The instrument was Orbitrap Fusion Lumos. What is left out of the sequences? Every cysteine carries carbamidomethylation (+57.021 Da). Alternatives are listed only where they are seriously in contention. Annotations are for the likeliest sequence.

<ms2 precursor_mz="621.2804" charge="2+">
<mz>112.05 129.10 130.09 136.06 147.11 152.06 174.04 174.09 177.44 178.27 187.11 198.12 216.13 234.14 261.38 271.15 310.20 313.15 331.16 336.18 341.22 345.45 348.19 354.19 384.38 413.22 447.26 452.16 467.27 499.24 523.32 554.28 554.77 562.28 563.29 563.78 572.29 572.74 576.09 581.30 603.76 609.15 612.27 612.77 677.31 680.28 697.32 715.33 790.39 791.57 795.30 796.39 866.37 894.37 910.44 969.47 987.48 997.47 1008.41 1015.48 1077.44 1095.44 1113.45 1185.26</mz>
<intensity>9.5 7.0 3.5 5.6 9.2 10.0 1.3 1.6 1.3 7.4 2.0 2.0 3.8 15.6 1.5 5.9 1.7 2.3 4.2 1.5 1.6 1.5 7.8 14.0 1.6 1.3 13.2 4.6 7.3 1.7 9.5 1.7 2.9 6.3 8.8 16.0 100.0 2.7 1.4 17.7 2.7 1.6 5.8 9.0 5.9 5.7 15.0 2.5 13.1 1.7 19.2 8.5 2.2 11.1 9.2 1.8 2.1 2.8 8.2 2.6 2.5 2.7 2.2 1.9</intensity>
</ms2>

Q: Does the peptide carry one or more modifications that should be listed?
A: Yes - phosphorylation on T3.

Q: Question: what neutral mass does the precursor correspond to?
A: With 1.00728 as the proton mass, (m/z − 1.00728) × 2 = 1240.546 Da.

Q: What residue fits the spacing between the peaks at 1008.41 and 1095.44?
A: It works out to 87.03, which fits serine (S) (residue mass 87.03).

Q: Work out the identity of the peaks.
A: y1-H2O at 129.10, y1-NH3 at 130.09, y1 at 147.11, y2-H2O at 216.13, y2 at 234.14, b2 at 271.15, y3-NH3 at 331.16, y3 at 348.19, b3-H3PO4 at 354.19, y4 at 447.26, b3 at 452.16, b4-H3PO4 at 467.27, b9-H3PO4 2+ at 499.24, y5 at 562.28, parent-H3PO4 2+ at 572.29, parent-H2O 2+ at 612.27, parent-NH3 2+ at 612.77, y6 at 677.31, b5 at 680.28, b6-H3PO4 at 697.32, y7 at 790.39, b6 at 795.30, b7-H3PO4 at 796.39, a7 at 866.37, b7 at 894.37, b8-H3PO4 at 910.44, b9-H3PO4 at 997.47, b8 at 1008.41, b9-H2O at 1077.44, b9 at 1095.44

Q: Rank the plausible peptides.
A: RNT(ph)IDDVNSK (firm, 99%)

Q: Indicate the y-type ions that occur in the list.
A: y1, y2, y3, y4, y5, y6 and y7.

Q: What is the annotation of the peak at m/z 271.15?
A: m/z 271.15 is b2: the first 2 residues (RN), charge 1+.

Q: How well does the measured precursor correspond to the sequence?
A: Theory gives m/z 621.2797; the error is then +1.1 ppm.